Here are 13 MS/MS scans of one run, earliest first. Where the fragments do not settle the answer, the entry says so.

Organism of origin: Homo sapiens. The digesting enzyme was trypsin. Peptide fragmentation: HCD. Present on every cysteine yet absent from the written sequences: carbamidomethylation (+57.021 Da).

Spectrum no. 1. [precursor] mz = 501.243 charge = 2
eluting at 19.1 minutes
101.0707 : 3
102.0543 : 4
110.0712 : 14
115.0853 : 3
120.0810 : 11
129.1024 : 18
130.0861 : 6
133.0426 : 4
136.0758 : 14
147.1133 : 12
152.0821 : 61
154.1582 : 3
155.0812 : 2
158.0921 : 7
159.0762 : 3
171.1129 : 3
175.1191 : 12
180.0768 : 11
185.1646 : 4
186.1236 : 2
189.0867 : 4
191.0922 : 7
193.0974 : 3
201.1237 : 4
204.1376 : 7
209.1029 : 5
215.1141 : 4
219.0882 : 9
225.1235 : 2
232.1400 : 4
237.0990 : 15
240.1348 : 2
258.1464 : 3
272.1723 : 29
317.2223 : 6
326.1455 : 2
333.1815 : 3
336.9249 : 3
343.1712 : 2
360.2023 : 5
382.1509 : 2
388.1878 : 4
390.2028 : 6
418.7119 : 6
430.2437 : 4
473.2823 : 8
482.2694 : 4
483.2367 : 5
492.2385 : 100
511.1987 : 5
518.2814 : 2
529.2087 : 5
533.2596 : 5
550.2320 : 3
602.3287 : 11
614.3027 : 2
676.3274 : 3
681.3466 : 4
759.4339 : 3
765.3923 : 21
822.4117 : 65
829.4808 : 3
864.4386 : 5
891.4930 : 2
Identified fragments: y(1) +R at 175.1191; y(2) +G at 232.1400; y(3) +Q at 360.2023; y(4) +L at 473.2823; y(5) +E at 602.3287; y(6) +Y at 765.3923; y(7) +G at 822.4117; b(1) +[+42.0106]-H at 180.0768; b(2) +G at 237.0990; b(4) +YE at 529.2087; y(1)-17 at 158.0921; y(2)-17 at 215.1141; y(3)-17 at 343.1712; b(2)-18 at 219.0882; b(3)-18 at 382.1509; b(4)-18 at 511.1987; a(1) at 152.0821; a(2) at 209.1029; prec-18^2 at 492.2385; imm(Q) at 101.0707; imm(E) at 102.0543; imm(H) at 110.0712; imm(Y) at 136.0758
Top candidate: [+42.0106]-HGYELQGR
P(correct): 99%

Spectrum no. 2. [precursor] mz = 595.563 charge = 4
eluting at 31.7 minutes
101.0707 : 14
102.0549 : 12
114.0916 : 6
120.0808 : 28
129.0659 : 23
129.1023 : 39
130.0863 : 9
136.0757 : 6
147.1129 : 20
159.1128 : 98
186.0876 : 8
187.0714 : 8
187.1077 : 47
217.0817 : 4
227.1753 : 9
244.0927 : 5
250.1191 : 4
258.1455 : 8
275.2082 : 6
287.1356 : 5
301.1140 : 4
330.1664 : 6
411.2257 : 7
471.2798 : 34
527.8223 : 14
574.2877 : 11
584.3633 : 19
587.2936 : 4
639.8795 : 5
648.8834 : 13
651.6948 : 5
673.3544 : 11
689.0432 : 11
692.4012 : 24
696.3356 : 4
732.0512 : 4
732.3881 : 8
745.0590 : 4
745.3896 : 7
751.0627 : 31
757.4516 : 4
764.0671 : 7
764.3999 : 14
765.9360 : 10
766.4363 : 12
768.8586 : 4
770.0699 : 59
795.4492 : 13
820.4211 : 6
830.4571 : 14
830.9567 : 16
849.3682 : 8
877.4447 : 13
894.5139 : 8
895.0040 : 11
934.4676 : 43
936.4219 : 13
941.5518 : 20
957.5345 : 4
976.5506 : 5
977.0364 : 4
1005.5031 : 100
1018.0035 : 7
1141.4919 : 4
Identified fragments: y(1) +K at 147.1129; y(2) +K at 275.2082; y(8) at 941.5518; y(8)^2 at 471.2798; y(9)^2 +L at 527.8223; y(10)^2 +L at 584.3633; y(11)^2 +E at 648.8834; y(12)^2 +S at 692.4012; y(13)^2 +F at 765.9360; y(14)^2 +E at 830.4571; y(17)^3 +NYK at 689.0432; y(18)^3 +E at 732.0512; y(19)^3 +G at 751.0627; y(20)^3 +G at 770.0699; b(2) +AG at 129.0659; b(3) +G at 186.0876; b(8) at 849.3682; y(1)-18 at 129.1023; y(1)-17 at 130.0863; y(11)-18^2 at 639.8795; a(2) at 101.0707; internal-GGE at 244.0927; internal-GEN at 301.1140; internal-SEL at 330.1664; imm(E) at 102.0549; imm(F) at 120.0808; imm(Y) at 136.0757; y(18)^3 iso1 at 732.3881; y(13)^2 iso1 at 766.4363; y(14)^2 iso1 at 830.9567
Top candidate: AGGENYKEFSELLPN[+0.9840]RQGLKK
P(correct): 55%
Alternatives: AGGENYKEFSELLPNRQ[+0.9840]GLKK (prob. 45%)
The site of the modification is ambiguous.

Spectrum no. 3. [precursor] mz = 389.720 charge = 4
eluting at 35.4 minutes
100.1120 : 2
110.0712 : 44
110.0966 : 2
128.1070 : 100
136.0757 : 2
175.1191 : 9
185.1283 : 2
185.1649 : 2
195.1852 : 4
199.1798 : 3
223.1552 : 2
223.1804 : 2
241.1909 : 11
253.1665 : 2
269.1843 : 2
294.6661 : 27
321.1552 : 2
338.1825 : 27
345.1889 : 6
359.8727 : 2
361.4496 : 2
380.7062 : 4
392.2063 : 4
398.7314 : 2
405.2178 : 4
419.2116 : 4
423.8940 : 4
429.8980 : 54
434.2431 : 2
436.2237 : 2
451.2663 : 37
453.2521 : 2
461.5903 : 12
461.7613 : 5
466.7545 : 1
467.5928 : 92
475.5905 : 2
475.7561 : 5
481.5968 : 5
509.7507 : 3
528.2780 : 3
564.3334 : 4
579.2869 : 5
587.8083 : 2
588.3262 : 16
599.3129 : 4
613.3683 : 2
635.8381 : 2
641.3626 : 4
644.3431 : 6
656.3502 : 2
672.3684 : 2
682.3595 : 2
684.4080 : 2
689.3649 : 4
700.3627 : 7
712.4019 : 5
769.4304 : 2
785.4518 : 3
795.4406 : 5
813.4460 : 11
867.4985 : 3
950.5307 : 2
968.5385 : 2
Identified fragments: y(1) +R at 175.1191; y(2) +Y at 338.1825; y(3) +I at 451.2663; y(4) +H at 588.3262; y(4)^2 at 294.6661; y(5) +T at 689.3649; y(5)^2 at 345.1889; y(6)^2 +A at 380.7062; y(8)^2 +EE at 509.7507; y(9)^2 +R at 587.8083; y(9)^3 at 392.2063; y(10)^2 +L at 644.3431; y(10)^3 at 429.8980; y(11)^3 +L at 467.5928; b(2) +[+42.0106]-LL at 269.1843; b(6)^2 at 398.7314; b(7) +A at 867.4985; b(8) +T at 968.5385; y(2)-17 at 321.1552; y(7)-18^2 at 436.2237; y(9)-17^2 at 579.2869; y(10)-17^2 at 635.8381; b(8)-18 at 950.5307; a(1) at 128.1070; a(2) at 241.1909; internal-LREE at 528.2780; imm(H) at 110.0712; imm(Y) at 136.0757
Top candidate: [+42.0106]-LLLREEATHIYR
P(correct): 99%

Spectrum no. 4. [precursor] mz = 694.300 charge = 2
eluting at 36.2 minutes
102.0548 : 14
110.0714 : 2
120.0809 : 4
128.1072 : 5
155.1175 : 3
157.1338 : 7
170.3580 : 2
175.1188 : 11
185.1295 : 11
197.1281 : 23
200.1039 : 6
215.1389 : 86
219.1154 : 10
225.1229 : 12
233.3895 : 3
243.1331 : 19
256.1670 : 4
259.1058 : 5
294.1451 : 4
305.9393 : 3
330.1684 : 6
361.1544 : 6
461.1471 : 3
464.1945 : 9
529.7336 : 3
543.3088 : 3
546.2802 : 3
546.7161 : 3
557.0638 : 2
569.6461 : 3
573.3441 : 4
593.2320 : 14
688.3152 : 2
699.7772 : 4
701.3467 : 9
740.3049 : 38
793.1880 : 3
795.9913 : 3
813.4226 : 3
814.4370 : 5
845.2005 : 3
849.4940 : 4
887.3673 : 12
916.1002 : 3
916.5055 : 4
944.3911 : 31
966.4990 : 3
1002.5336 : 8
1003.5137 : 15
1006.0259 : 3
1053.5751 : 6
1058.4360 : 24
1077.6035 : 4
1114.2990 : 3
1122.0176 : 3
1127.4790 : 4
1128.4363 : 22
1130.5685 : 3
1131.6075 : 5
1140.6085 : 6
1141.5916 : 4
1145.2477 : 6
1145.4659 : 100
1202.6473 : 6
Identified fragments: y(1) +R at 175.1188; y(3) +CE at 464.1945; y(4) +E at 593.2320; y(5) +F at 740.3049; y(6) +F at 887.3673; y(7) +G at 944.3911; y(8) +N at 1058.4360; y(9) +S at 1145.4659; b(2) +[+42.0106]-SI at 243.1331; b(3) +S at 330.1684; y(9)-17 at 1128.4363; b(2)-18 at 225.1229; a(1) at 102.0548; a(2) at 215.1389; internal-SNG at 259.1058; imm(F) at 120.0809
Top candidate: [+42.0106]-SISNGFFECER
P(correct): 99%

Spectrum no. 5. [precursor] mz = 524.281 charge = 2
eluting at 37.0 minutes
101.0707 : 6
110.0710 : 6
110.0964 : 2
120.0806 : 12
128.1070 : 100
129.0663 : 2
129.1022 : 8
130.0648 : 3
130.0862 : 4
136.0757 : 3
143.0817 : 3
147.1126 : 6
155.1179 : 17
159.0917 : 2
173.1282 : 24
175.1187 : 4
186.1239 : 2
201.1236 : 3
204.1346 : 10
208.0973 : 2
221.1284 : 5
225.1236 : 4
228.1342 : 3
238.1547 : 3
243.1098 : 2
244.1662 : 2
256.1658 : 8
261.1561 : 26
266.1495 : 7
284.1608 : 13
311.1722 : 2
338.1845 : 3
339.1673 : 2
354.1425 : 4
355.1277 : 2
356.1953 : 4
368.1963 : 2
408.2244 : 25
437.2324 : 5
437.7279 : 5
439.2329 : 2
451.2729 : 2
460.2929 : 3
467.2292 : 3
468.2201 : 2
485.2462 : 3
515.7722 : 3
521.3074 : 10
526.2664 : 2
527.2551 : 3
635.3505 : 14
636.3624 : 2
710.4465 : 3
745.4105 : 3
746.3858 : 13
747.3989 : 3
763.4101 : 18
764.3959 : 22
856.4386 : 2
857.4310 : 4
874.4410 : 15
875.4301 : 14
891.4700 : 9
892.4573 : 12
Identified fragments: y(1) +K at 147.1126; y(2) +G at 204.1346; y(3) +G at 261.1561; y(4) +F at 408.2244; y(5) +L at 521.3074; y(6) +N at 635.3505; y(7) +Q at 763.4101; y(8) +Q at 891.4700; b(4) at 527.2551; y(1)-17 at 130.0862; y(2)-18 at 186.1239; y(7)-17 at 746.3858; y(8)-17 at 874.4410; y(8)-17^2 at 437.7279; a(1) at 129.1022; prec-17^2 at 515.7722; internal-QNL at 356.1953; imm(Q) at 101.0707; imm(F) at 120.0806
Top candidate: [+43.0058]-LQQNLFGGK
P(correct): 99%

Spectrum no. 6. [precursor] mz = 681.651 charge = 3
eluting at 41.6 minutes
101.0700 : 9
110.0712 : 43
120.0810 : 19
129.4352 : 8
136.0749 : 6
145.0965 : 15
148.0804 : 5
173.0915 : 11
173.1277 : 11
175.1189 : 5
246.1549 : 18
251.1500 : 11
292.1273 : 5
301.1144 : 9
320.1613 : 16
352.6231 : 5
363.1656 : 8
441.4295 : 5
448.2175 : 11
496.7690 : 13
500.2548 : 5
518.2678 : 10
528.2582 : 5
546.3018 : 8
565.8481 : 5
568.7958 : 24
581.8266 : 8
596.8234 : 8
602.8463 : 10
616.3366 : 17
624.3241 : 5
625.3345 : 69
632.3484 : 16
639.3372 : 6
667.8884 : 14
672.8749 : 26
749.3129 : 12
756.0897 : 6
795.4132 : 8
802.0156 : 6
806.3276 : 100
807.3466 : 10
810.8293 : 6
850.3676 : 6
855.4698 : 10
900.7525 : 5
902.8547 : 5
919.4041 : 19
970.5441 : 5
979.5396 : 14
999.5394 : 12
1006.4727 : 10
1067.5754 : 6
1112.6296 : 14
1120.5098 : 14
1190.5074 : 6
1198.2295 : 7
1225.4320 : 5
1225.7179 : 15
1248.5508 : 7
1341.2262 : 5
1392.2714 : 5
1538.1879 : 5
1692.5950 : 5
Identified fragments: y(1) +R at 175.1189; y(2) +A at 246.1549; y(4) +SD at 448.2175; y(7) +GED at 749.3129; y(8) +G at 806.3276; y(9) +L at 919.4041; y(12) +QNS at 1248.5508; b(2) +TA at 173.0915; b(3) +F at 320.1613; b(7) at 795.4132; a(2) at 145.0965; internal-YQA at 363.1656; imm(Q) at 101.0700; imm(F) at 120.0810; imm(Y) at 136.0749
Top candidate: TAFYQALQNSLGGEDSDAR
P(correct): 99%

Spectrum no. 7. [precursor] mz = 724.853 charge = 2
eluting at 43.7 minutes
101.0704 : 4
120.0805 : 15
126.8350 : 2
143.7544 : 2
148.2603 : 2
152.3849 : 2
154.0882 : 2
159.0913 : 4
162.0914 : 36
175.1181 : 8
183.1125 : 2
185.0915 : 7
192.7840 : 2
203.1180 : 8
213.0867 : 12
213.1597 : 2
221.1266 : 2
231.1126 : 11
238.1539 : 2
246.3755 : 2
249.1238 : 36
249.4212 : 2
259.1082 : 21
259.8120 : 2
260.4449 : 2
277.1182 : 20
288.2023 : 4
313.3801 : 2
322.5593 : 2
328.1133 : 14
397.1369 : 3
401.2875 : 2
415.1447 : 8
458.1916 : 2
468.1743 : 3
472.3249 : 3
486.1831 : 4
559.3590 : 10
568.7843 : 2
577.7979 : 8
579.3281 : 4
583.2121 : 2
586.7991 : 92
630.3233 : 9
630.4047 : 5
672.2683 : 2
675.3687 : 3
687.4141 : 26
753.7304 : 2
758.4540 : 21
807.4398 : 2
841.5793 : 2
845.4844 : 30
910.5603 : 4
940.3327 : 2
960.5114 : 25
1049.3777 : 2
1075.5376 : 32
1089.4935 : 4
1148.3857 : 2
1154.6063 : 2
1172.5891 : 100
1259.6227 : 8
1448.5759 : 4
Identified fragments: y(1) +R at 175.1181; y(2) +L at 288.2023; y(3) +L at 401.2875; y(4) +A at 472.3249; y(5) +S at 559.3590; y(7) +GA at 687.4141; y(8) +A at 758.4540; y(9) +S at 845.4844; y(10) +D at 960.5114; y(11) +D at 1075.5376; y(12) +P at 1172.5891; y(12)^2 at 586.7991; y(13) +S at 1259.6227; b(2) +[+42.0106]-FS at 277.1182; y(12)-18^2 at 577.7979; b(2)-18 at 259.1082; a(1) at 162.0914; a(2) at 249.1238; internal-SP at 185.0915; internal-PD at 213.0867; internal-PDD at 328.1133; internal-SPDD at 415.1447; internal-PDDSA at 486.1831; imm(F) at 120.0805
Top candidate: [+42.0106]-FSPDDSAGASALLR
P(correct): 99%

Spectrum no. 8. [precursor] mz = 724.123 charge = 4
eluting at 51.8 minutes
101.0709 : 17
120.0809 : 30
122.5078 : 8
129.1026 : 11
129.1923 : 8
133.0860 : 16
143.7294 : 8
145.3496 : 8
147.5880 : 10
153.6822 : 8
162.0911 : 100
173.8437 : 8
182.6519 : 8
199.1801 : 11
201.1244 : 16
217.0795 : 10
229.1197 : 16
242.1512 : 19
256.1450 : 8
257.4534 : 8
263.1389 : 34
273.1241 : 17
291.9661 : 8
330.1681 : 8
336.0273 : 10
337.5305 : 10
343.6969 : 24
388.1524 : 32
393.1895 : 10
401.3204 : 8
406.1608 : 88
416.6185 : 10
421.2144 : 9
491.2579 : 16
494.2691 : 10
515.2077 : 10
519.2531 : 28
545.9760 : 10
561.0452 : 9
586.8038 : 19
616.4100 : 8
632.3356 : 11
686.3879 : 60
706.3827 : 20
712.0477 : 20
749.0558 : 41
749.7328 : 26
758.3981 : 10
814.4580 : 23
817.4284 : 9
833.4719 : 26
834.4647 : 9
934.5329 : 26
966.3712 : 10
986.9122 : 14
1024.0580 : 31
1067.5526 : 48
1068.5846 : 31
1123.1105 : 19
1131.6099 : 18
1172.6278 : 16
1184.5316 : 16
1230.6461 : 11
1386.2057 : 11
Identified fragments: y(6) at 686.3879; y(6)^2 at 343.6969; y(7) +F at 833.4719; y(14)^2 at 814.4580; y(18)^2 at 1024.0580; y(19)^2 +S at 1067.5526; y(19)^3 at 712.0477; b(3) +[+42.0106]-FTD at 406.1608; b(4) +L at 519.2531; b(5) +I at 632.3356; y(10)-18 at 1131.6099; b(2)-18 at 273.1241; b(3)-18 at 388.1524; a(1) at 162.0911; a(2) at 263.1389; a(4) at 491.2579; internal-DL-28 at 201.1244; internal-DL at 229.1197; internal-IQ at 242.1512; internal-TDL at 330.1681; imm(Q) at 101.0709; imm(F) at 120.0809
Top candidate: [+42.0106]-FTDLIQSGSFQLHLDSKTFPAETIR
P(correct): 90%

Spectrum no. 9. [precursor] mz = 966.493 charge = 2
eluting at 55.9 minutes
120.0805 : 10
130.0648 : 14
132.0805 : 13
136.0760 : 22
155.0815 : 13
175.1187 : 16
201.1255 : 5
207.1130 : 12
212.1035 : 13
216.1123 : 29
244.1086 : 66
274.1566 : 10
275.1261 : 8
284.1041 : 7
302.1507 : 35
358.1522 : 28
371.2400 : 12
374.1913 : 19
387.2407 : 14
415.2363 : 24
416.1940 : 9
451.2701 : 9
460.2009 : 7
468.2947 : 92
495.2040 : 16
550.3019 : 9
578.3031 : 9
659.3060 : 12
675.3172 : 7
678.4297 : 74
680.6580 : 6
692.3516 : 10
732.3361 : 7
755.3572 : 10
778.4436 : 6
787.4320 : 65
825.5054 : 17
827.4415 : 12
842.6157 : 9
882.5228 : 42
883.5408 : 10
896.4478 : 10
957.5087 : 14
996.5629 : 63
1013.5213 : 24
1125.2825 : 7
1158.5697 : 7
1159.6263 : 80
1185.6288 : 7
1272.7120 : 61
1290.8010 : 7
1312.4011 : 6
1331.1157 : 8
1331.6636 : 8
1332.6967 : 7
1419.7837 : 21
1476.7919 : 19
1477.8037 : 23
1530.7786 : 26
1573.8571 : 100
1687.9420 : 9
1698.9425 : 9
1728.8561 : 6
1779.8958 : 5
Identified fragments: y(1) +R at 175.1187; y(3) +PV at 371.2400; y(4) +P at 468.2947; y(6) +PL at 678.4297; y(7) +F at 825.5054; y(8) +G at 882.5228; y(9) +N at 996.5629; y(10) +Y at 1159.6263; y(11) +L at 1272.7120; y(12) +F at 1419.7837; y(13) +G at 1476.7919; y(14) +P at 1573.8571; y(14)^2 at 787.4320; b(2) +GW at 244.1086; b(3) +N at 358.1522; y(4)-17 at 451.2701; b(5)-17 at 495.2040; b(7)-17 at 755.3572; a(2) at 216.1123; internal-PG at 155.0815; internal-NP at 212.1035; internal-PGF at 302.1507; internal-PGFL at 415.2363; internal-NPGF at 416.1940; internal-PGFLY at 578.3031; imm(F) at 120.0805; imm(Y) at 136.0760; y(13) iso1 at 1477.8037
Top candidate: GWNPGFLYNGFPLPPVR isolated at M+1
P(correct): 75%
Alternatives: GWN[+0.9840]PGFLYNGFPLPPVR (prob. 15%)
A deamidated peptide is hard to tell from a heavier isotope of the unmodified one.

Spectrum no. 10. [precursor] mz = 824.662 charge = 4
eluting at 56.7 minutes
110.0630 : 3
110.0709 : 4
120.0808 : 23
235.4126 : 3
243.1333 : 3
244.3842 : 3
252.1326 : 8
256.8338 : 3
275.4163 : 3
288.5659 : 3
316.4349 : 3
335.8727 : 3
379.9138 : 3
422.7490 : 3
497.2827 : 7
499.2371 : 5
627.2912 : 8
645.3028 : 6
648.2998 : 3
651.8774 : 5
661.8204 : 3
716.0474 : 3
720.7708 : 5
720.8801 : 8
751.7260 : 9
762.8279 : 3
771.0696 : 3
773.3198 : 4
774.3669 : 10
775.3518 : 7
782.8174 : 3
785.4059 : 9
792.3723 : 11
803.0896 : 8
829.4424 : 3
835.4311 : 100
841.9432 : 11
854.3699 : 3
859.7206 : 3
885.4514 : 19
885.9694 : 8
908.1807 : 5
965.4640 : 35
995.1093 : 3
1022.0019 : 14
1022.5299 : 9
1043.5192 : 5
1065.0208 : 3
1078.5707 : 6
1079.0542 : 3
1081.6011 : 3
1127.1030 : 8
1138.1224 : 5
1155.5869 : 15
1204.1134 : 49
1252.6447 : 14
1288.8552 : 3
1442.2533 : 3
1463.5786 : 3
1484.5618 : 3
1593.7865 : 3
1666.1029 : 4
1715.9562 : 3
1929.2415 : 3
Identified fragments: y(4) at 497.2827; y(12)^2 at 720.8801; y(13)^2 +E at 785.4059; y(14)^2 +L at 841.9432; y(15)^2 +S at 885.4514; y(16)^2 +C at 965.4640; y(17)^2 +I at 1022.0019; y(18)^2 +L at 1078.5707; y(19)^3 +P at 751.7260; y(20)^2 +G at 1155.5869; y(21)^2 +P at 1204.1134; y(21)^3 at 803.0896; y(22)^2 +P at 1252.6447; y(22)^3 at 835.4311; b(6) at 645.3028; b(7) +F at 792.3723; b(6)-18 at 627.2912; b(7)-18 at 774.3669; b(7)-17 at 775.3518; internal-LE at 243.1333; imm(F) at 120.0808
Top candidate: QGSWSVFPPGPLICSLESGRWESQLPQPR
P(correct): 90%

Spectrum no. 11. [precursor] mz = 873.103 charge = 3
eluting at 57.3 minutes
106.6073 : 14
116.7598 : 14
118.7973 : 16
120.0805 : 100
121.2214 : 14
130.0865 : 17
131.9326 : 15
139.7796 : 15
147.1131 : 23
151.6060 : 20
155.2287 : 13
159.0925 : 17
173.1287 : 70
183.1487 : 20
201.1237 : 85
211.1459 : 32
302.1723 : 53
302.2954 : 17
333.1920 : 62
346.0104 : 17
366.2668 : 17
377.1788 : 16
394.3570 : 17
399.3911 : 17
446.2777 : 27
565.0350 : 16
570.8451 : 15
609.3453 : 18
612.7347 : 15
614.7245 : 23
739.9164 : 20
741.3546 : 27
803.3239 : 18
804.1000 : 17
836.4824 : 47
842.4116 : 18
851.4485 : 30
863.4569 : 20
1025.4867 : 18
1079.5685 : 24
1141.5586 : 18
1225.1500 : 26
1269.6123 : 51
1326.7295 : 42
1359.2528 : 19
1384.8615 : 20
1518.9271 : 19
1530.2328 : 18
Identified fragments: y(1) +K at 147.1131; y(2) +W at 333.1920; y(3) +L at 446.2777; y(4) +Y at 609.3453; b(2) +SL at 201.1237; b(3) +T at 302.1723; y(1)-17 at 130.0865; b(10)-17 at 1025.4867; a(2) at 173.1287; internal-PL-28 at 183.1487; internal-PL at 211.1459; imm(F) at 120.0805; imm(W) at 159.0925
Top candidate: SLTPLEGTQDTFTNFQQVYLWK isolated at M+1
P(correct): 85%
Alternatives: something unlisted (prob. 15%)

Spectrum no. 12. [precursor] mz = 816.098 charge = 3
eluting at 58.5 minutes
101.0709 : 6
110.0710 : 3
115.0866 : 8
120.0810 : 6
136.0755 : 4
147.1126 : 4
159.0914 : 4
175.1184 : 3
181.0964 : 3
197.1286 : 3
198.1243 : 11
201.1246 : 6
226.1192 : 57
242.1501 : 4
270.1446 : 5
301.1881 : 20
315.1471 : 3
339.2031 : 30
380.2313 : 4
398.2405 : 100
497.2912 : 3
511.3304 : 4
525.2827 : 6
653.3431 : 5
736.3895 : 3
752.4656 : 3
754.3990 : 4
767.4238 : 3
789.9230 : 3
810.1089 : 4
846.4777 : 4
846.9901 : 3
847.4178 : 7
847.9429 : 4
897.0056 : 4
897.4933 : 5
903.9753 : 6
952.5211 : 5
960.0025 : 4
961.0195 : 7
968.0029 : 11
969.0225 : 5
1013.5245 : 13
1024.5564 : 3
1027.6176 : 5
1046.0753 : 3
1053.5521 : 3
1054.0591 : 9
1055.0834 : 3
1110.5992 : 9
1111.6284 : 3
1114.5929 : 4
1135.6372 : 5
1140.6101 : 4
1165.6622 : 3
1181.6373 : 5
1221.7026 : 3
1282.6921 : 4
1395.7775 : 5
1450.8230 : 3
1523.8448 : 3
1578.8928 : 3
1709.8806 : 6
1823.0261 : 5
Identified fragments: y(1) +K at 147.1126; y(3) +PG at 301.1881; y(4) +P at 398.2405; y(5) +L at 511.3304; y(7) +LQ at 752.4656; y(14)^2 at 789.9230; y(15)^2 +I at 846.4777; y(16)^2 +T at 897.0056; y(17)^2 +Q at 961.0195; y(18)^2 +W at 1054.0591; y(19)^2 +L at 1110.5992; b(2) +PQ at 226.1192; b(3) +L at 339.2031; b(4) +W at 525.2827; b(5) +Q at 653.3431; b(6) +T at 754.3990; b(14)^2 at 847.4178; b(15)^2 +L at 903.9753; b(16)^2 +Q at 968.0029; b(17)^2 +L at 1024.5564; y(4)-18 at 380.2313; y(17)-17^2 at 952.5211; b(6)-18 at 736.3895; a(2) at 198.1243; a(4) at 497.2912; prec-17^3 at 810.1089; internal-QL at 242.1501; internal-WQ at 315.1471; imm(Q) at 101.0709; imm(H) at 110.0710; imm(F) at 120.0810; imm(W) at 159.0914
Top candidate: PQLWQTIQTQGHFQLQLPPGK isolated at M+1
P(correct): 90%

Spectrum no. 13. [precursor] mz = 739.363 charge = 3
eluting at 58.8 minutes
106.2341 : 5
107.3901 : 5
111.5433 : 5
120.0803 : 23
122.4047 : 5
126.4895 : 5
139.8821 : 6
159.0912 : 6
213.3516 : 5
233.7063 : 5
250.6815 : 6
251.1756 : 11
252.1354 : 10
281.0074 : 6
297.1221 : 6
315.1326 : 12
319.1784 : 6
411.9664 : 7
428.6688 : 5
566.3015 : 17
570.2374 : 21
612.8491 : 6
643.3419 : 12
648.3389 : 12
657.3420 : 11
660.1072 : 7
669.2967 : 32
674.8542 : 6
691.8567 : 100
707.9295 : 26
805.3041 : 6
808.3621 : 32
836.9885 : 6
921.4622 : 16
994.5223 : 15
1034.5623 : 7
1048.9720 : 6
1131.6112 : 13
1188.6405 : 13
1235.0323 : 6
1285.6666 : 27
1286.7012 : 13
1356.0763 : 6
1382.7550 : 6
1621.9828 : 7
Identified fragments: y(3) +SGR at 319.1784; y(6) +SLE at 648.3389; y(7) +C at 808.3621; y(8) +I at 921.4622; y(9) +L at 1034.5623; y(10) +P at 1131.6112; y(10)^2 at 566.3015; y(11) +G at 1188.6405; y(12) +P at 1285.6666; y(12)^2 at 643.3419; y(13)^2 +P at 691.8567; b(3) +[+42.0106]-QGS at 315.1326; b(3)-18 at 297.1221; b(5)-18 at 570.2374; b(6)-18 at 669.2967; internal-PPG at 252.1354; imm(F) at 120.0803; imm(W) at 159.0912
Top candidate: [+42.0106]-QGSWSVFPPGPLICSLESGR
P(correct): 90%